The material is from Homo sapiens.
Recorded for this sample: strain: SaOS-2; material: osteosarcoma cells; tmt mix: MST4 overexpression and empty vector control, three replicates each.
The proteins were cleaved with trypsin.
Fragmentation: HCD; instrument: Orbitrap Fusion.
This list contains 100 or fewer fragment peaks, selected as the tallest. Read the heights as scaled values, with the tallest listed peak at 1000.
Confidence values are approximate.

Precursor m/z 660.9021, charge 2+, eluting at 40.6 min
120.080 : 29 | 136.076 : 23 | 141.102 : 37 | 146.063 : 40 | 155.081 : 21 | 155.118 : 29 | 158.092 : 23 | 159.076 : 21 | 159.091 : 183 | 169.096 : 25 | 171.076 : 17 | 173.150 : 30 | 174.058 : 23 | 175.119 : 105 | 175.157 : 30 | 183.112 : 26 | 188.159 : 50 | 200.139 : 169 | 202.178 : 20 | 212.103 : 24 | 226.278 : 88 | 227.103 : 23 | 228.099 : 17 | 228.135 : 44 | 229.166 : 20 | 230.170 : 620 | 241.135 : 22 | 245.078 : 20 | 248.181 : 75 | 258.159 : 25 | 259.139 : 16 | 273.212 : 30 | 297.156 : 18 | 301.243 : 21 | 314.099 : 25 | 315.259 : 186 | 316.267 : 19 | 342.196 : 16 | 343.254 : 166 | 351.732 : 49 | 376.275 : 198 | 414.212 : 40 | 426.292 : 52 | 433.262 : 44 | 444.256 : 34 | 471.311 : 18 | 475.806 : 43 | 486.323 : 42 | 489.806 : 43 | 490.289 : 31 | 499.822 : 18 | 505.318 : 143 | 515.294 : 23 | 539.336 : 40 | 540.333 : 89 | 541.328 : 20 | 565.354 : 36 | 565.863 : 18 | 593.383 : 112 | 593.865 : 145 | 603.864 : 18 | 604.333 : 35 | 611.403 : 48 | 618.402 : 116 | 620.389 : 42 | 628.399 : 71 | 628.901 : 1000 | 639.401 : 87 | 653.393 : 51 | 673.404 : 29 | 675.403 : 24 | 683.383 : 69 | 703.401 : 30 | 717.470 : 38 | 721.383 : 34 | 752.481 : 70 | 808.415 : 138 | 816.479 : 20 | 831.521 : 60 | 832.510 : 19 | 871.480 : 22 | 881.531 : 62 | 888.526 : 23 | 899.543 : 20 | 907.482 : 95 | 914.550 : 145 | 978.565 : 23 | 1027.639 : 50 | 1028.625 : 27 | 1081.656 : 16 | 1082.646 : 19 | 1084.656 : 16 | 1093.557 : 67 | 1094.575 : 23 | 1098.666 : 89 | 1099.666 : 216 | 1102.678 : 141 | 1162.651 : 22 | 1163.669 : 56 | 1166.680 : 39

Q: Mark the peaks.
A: {"y1": 376.28, "y2": 505.32, "y3": 618.40, "y4": 717.47, "y5": 831.52, "b1": 343.25, "b2": 490.29, "b3": 604.33, "b4": 703.40, "b5": 816.48, "y6-CH4SO": 914.55, "b2-CH4SO": 426.29, "b3-CH4SO": 540.33, "b4-CH4SO": 639.40, "b6-CH4SO": 881.53, "a1": 315.26, "a4": 675.40, "p-CH4SO 2+": 628.90, "tag ion": 230.17}

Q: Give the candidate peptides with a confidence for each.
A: {"[+229.1629]-LM[+15.9949]NVIEK[+229.1629]": "99%"}

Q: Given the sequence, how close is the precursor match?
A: +0.6 ppm, based on a calculated m/z of 660.9017.